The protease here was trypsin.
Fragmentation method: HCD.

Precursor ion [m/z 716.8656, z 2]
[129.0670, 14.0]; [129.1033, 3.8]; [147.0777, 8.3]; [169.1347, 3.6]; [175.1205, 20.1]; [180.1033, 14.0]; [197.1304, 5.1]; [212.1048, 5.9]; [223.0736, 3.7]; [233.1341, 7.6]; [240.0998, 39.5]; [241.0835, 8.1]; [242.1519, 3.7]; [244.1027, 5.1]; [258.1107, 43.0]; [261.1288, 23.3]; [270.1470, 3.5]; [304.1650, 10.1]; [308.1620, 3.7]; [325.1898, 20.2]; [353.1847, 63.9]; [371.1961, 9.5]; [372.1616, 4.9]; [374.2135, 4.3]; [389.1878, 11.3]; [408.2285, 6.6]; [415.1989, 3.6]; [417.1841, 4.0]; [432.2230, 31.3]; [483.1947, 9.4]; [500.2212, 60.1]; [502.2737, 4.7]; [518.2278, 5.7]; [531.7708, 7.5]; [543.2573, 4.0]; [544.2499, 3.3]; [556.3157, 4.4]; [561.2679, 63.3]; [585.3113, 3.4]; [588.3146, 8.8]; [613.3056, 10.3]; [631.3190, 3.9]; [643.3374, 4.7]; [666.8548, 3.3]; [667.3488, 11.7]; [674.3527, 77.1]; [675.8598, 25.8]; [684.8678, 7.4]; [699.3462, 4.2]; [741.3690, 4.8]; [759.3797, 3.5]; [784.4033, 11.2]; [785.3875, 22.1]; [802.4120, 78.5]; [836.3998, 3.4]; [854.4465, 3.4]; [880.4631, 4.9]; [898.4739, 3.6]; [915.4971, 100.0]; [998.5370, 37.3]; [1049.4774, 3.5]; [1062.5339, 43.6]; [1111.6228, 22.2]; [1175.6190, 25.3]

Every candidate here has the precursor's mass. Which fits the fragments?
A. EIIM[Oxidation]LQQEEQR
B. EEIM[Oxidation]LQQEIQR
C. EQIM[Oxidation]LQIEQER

C = EQIM[Oxidation]LQIEQER.

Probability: 99%
Peaks accounted for:
y1: 175.12
int. IM[Oxidation]-CO: 233.13
b2-H2O: 240.10
b2-NH3: 241.08
int. QI: 242.15
b2: 258.11
int. IM[Oxidation]: 261.13
y2: 304.17
b3-H2O: 353.18
b3: 371.20
int. IM[Oxidation]L: 374.21
int. QIM[Oxidation]: 389.19
y3-NH3: 415.20
y3: 432.22
b4-H2O: 500.22
int. QIM[Oxidation]L: 502.27
b4: 518.23
y8²⁺: 531.77
y4-H2O: 543.26
y9-CH4SO²⁺: 556.32
y4: 561.27
y9²⁺: 588.31
b5-H2O: 613.31
b5: 631.32
y10-H2O²⁺: 643.34
y5: 674.35
p-CH4SO²⁺: 684.87
b6-H2O: 741.37
b6: 759.38
y6-H2O: 784.40
y6-NH3: 785.39
y6: 802.41
b7-H2O: 854.45
y7-NH3: 898.47
y7: 915.50
y8-CH4SO: 998.54
y8: 1062.53
y9-CH4SO: 1111.62
y9: 1175.62